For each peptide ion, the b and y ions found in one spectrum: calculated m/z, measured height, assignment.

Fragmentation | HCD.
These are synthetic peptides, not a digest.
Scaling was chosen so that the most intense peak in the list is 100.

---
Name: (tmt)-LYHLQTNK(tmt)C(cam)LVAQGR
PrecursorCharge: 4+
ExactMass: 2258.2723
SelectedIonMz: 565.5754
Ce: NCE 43
mz: [175.119, 232.140, 322.192, 343.254, 360.199, 378.734, 431.236, 442.763, 486.294, 506.318, 530.305, 539.638, 550.309, 580.842, 637.864, 643.377, 688.388, 752.417, 756.461, 803.419, 808.953]
intensity: [16, 5, 34, 58, 5, 3, 18, 5, 3, 100, 17, 3, 1, 5, 9, 48, 12, 8, 5, 7, 3]
annotation: ["y1", "y2", "b3++", "b1", "y3", "b4++", "y4", "b5++", "b8+++", "b2", "y5", "b9+++", "b7++", "y8++", "y9++", "b3", "y10++", "y11++", "b4", "y7", "b9++"]

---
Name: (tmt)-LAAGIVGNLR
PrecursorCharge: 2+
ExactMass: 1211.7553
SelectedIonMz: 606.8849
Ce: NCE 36
mz: [175.119, 288.203, 343.254, 414.291, 459.267, 485.328, 542.350, 558.336, 655.434, 671.420, 728.441, 754.502, 799.478, 811.524, 870.516, 925.567]
intensity: [41, 7, 45, 25, 8, 19, 42, 11, 76, 6, 27, 31, 40, 23, 100, 38]
annotation: ["y1", "y2", "b1", "b2", "y4", "b3", "b4", "y5", "b5", "y6", "y7", "b6", "y8", "b7", "y9", "b8"]

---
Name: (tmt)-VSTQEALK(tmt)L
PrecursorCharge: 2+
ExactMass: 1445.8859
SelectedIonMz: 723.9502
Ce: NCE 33
mz: [329.239, 416.271, 489.360, 517.318, 602.444, 645.377, 658.403, 673.481, 774.419, 802.524, 845.457, 930.582, 958.541, 1031.630, 1118.662]
intensity: [100, 29, 39, 20, 20, 22, 98, 31, 27, 15, 17, 10, 14, 9, 36]
annotation: ["b1", "b2", "y2", "b3", "y3", "b4", "b8++", "y4", "b5", "y5", "b6", "y6", "b7", "y7", "y8"]

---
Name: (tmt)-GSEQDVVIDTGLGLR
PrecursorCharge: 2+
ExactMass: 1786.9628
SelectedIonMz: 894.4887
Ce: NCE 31
mz: [175.119, 287.192, 345.224, 374.224, 503.266, 515.330, 616.378, 631.325, 731.405, 746.352, 844.489, 845.420, 943.557, 944.489, 1042.625, 1057.573, 1157.652, 1172.600, 1273.647, 1285.711, 1330.669, 1414.754, 1443.753, 1500.774, 1501.786, 1613.858]
intensity: [13, 5, 2, 5, 12, 4, 100, 6, 8, 44, 8, 16, 12, 21, 29, 11, 6, 60, 3, 7, 3, 3, 4, 3, 3, 6]
annotation: ["y1", "b1", "y3", "b2", "b3", "y5", "y6", "b4", "y7", "b5", "y8", "b6", "y9", "b7", "y10", "b8", "y11", "b9", "b10", "y12", "b11", "y13", "b12", "b13", "y14", "b14"]

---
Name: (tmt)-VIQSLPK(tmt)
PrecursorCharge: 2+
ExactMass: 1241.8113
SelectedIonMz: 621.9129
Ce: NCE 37
mz: [329.239, 376.276, 442.323, 473.328, 570.381, 586.413, 657.413, 673.445, 770.497, 801.503, 914.587]
intensity: [49, 9, 25, 100, 21, 11, 31, 20, 31, 18, 27]
annotation: ["b1", "y1", "b2", "y2", "b3", "y3", "b4", "y4", "b5", "y5", "y6"]

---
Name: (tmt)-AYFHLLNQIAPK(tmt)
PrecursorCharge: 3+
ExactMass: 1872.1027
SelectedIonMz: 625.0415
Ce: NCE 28
mz: [237.168, 374.703, 376.276, 431.245, 450.279, 464.271, 473.328, 487.787, 544.366, 544.808, 608.837, 611.339, 657.450, 665.379, 700.898, 748.398, 785.508, 861.482, 899.551, 974.566, 1012.635, 1088.609]
intensity: [5, 50, 13, 48, 1, 2, 91, 27, 75, 35, 100, 11, 24, 45, 29, 14, 6, 8, 13, 6, 5, 2]
annotation: ["y2++", "b4++", "y1", "b5++", "y6++", "b2", "y2", "b6++", "y3", "b7++", "b8++", "b3", "y4", "b9++", "b10++", "b4", "y5", "b5", "y6", "b6", "y7", "b7"]

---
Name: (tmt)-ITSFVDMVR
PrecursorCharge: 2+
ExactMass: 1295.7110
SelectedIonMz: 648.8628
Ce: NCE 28
mz: [175.119, 343.254, 405.228, 444.302, 531.334, 619.323, 678.402, 766.392, 777.471, 853.424, 892.498, 954.471, 1023.538, 1122.607]
intensity: [28, 29, 100, 7, 2, 5, 6, 4, 8, 5, 80, 24, 18, 13]
annotation: ["y1", "b1", "y3", "b2", "b3", "y5", "b4", "y6", "b5", "y7", "b6", "y8", "b7", "b8"]

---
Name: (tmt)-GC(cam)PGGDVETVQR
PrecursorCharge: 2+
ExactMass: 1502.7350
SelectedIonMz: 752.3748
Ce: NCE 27
mz: [175.119, 287.192, 303.178, 402.246, 447.222, 503.294, 529.267, 544.275, 601.297, 609.283, 632.336, 658.318, 731.405, 773.345, 872.413, 960.474, 1001.456, 1057.527, 1102.504, 1201.572, 1217.558, 1329.631]
intensity: [52, 21, 8, 6, 100, 52, 3, 1, 6, 5, 6, 5, 94, 85, 8, 2, 23, 31, 8, 7, 4, 9]
annotation: ["y1", "b1", "y2", "y3", "b2", "y4", "y10++", "b3", "b4", "y11++", "y5", "b5", "y6", "b6", "b7", "y9", "b8", "y10", "b9", "b10", "y11", "b11"]